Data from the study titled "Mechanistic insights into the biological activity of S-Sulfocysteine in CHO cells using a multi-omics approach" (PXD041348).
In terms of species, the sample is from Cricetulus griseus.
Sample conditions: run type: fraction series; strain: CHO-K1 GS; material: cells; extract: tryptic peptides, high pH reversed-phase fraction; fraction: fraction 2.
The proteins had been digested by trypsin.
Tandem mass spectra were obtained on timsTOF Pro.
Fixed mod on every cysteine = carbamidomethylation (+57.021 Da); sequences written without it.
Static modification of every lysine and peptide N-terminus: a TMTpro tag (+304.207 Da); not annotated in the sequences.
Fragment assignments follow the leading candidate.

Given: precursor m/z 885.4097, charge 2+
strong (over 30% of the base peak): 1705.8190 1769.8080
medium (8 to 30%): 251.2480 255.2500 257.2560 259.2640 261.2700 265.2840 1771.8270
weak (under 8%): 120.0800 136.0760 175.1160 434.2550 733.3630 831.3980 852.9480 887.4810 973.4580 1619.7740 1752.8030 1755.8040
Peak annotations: imm. F 120.0800; imm. Y 136.0760; y1 175.1160; b1 434.2550; y6 831.3980; y8 973.4580; p 1769.8080
Call: EM[+15.9949]TDAAMFYTNR
How sure: 0.90
Formula: C69[13C]7H117N17[15N]2O25S2; Cleavages seen: 4 of 11; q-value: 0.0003; Source protein: Adenylyl cyclase-associated protein (Cap1, G3HN88); Neutral mass: 1768.805 Da; Residues whose order the peaks leave open: M2-D4, M7-N11